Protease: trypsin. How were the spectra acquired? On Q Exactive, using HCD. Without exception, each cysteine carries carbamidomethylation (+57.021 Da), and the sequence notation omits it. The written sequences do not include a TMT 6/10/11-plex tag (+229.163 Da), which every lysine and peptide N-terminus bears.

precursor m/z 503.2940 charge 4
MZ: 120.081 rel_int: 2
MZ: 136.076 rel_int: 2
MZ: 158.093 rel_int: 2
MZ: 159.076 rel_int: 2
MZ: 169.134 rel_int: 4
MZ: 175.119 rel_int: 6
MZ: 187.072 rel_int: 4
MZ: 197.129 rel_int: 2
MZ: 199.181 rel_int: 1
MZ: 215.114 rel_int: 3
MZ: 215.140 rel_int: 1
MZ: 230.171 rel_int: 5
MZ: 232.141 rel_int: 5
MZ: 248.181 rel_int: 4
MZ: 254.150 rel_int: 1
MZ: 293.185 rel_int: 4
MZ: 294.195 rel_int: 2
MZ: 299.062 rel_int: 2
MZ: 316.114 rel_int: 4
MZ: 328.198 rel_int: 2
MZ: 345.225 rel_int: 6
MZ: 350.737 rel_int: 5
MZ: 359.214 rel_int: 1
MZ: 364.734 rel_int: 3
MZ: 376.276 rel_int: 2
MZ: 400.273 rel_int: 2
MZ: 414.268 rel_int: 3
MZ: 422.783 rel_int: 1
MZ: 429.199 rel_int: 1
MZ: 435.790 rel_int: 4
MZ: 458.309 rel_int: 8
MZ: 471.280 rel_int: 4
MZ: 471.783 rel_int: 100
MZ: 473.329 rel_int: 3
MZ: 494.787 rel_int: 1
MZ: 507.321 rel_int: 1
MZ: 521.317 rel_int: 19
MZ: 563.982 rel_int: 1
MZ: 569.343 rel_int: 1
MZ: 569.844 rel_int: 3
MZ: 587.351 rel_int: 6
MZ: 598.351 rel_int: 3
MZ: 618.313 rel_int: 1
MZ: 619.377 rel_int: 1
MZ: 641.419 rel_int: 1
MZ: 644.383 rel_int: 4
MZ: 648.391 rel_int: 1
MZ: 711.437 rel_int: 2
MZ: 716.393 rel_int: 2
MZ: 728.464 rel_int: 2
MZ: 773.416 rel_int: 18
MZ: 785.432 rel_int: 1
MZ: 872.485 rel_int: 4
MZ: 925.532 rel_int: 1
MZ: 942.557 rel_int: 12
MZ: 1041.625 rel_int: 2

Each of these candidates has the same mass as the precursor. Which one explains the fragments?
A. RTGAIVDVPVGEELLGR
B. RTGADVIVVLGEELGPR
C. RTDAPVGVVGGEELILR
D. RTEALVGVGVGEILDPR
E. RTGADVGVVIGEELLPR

The answer is A, RTGAIVDVPVGEELLGR.

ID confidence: secure
Peak labels:
* 158.093 = y1-NH3+
* 159.076 = internal TG
* 169.134 = internal VP-CO
* 175.119 = y1+
* 187.072 = internal GE
* 197.129 = internal VP
* 215.114 = y2-NH3+
* 230.171 = intact tag
* 232.141 = y2+
* 254.150 = internal PVG
* 316.114 = internal GEE
* 328.198 = y3-NH3+
* 345.225 = y3+
* 364.734 = b5++
* 414.268 = b6++
* 429.199 = internal GEEL
* 458.309 = y4+
* 471.783 = b7++
* 521.317 = b8++
* 569.343 = y5-H2O+
* 569.844 = b9++
* 587.351 = y5+
* 598.351 = b4-NH3+
* 619.377 = b10++
* 711.437 = b5-NH3+
* 716.393 = y6+
* 728.464 = b5+
* 773.416 = y7+
* 872.485 = y8+
* 925.532 = b7-NH3+
* 942.557 = b7+
* 1041.625 = b8+